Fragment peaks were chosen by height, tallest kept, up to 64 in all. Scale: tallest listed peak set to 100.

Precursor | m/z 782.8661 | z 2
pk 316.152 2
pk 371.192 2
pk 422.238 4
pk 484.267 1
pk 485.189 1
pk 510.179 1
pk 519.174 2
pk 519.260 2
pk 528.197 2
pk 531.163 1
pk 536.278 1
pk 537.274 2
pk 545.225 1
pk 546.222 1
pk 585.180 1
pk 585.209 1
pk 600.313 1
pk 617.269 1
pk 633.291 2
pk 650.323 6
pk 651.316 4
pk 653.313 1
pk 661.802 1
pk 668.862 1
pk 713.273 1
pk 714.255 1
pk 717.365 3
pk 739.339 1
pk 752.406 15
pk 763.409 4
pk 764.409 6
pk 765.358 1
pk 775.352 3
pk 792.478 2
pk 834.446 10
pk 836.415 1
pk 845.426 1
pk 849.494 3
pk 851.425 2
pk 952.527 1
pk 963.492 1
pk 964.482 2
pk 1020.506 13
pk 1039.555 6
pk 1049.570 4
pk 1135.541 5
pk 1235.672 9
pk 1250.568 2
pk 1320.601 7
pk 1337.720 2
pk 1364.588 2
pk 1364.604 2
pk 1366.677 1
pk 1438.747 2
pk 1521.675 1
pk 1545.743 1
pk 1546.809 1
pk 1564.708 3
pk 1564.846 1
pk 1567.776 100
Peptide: SLDNN[Deamidated]GEALNNFQK - 0.98
Monoisotopic mass: 1563.7165 Da; Precursor mass error: +0.7 ppm; Backbone bonds with an ion: 11 of 13; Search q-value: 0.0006; Source protein: Epididymal-specific lipocalin-5 (Lcn5, A2AJB7); Position in protein: 149-162
Ions assigned:
316.152 b3
371.192 internal GEAL
422.238 y3
519.260 y4-NH3
528.197 b5-NH3
536.278 y4
545.225 b5
585.209 b6-NH3
633.291 y5-NH3
650.323 y5
713.273 b7-H2O
714.255 b7-NH3
739.339 y13(2+)
763.409 y6
834.446 y7
963.492 y8
1020.506 y9
1135.541 y10
1364.604 y12

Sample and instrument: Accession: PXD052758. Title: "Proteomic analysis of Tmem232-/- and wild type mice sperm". The sample comes from Mus musculus. Recorded for this sample: material: sperm from caudal epididymis; time: 8 weeks old; multiplexed genotypes: Tmem232 knockout and wild type. The peptides come from proteins digested with trypsin. Mass spectrometer used: timsTOF Pro. Fragments with a clear isotope pattern were recalculated as singly charged ions.